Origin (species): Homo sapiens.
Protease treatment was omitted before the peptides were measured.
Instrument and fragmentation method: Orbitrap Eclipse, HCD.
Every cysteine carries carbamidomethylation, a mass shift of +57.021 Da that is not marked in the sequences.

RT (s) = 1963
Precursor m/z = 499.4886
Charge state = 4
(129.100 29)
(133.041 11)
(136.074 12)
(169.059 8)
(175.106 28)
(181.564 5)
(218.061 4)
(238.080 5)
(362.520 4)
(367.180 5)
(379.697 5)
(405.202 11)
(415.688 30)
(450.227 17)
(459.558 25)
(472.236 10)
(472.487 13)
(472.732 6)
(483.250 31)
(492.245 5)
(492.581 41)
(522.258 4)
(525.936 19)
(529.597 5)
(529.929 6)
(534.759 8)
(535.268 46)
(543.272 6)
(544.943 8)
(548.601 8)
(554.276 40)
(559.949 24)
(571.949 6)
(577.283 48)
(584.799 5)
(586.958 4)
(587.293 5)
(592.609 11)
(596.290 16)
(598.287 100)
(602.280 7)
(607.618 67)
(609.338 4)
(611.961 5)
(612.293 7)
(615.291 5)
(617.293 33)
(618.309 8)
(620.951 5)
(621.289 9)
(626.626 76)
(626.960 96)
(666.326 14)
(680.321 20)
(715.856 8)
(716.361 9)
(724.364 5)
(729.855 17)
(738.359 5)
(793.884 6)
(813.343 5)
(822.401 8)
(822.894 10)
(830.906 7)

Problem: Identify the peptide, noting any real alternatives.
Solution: RCQNRDVRQYVQGCGV (99%)

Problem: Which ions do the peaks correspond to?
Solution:
133.041,Imm-C(cam)
136.074,Imm-Y
175.106,y2
218.061,internal GC
362.520,b8 3+
405.202,b9 3+
415.688,b6 2+
459.558,b10 3+
492.581,b11 3+
534.759,b8-NH3 2+
535.268,b12 3+
543.272,b8 2+
554.276,b13 3+
607.618,b14 3+
626.626,b15 3+
626.960,b15 3+ 13C
680.321,b10-NH3 2+
729.855,b11-NH3 2+
738.359,b11 2+
793.884,b12-NH3 2+
813.343,b6-NH3
822.401,b13-NH3 2+
830.906,b13 2+

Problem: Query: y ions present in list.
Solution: y2.

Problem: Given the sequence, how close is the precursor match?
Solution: Expected m/z 499.4904; deviation -3.5 ppm.